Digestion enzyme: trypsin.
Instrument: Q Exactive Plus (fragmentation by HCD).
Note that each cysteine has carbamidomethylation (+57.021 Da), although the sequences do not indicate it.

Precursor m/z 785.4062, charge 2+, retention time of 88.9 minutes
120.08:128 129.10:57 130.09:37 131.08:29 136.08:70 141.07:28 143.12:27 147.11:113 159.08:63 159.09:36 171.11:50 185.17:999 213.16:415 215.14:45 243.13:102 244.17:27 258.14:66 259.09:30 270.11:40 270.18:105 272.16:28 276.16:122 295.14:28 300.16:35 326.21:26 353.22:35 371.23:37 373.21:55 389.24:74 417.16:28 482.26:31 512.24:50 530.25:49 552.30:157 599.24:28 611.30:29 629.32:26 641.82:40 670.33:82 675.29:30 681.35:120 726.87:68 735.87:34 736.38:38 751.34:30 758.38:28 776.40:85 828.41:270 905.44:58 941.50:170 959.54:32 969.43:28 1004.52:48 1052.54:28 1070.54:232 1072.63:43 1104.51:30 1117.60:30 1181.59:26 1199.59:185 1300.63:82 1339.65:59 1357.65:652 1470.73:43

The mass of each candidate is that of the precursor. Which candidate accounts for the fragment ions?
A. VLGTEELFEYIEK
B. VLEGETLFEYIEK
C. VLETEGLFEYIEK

Best fit: A
Count of matched b and y ions: 17 for A, 13 for B and 13 for C.

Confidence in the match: 99%
Annotation: imm F at 120.08; y1-18 at 129.10; y1-17 at 130.09; GT-28 internal at 131.08; imm Y at 136.08; GT-18 internal at 141.07; LG-28 internal at 143.12; y1 at 147.11; GT internal at 159.08; LG internal at 171.11; a2 at 185.17; b2 at 213.16; EL-28 internal at 215.14; EL internal at 243.13; y2-18 at 258.14; EE internal at 259.09; b3 at 270.18; LGT internal at 272.16; y2 at 276.16; b4-18 at 353.22; b4 at 371.23; y3 at 389.24; GTEE internal at 417.16; b5-18 at 482.26; y4 at 552.30; b6-18 at 611.30; b6 at 629.32; y10-18^2+ at 641.82; y11-18^2+ at 670.33; y5 at 681.35; y12-18^2+ at 726.87; y12^2+ at 735.87; y12^2+ isotope at 736.38; prec-18^2+ at 776.40; y6 at 828.41; y7 at 941.50; y8-18 at 1052.54; y8 at 1070.54; y9 at 1199.59; y10 at 1300.63; y11-18 at 1339.65; y11 at 1357.65; y12 at 1470.73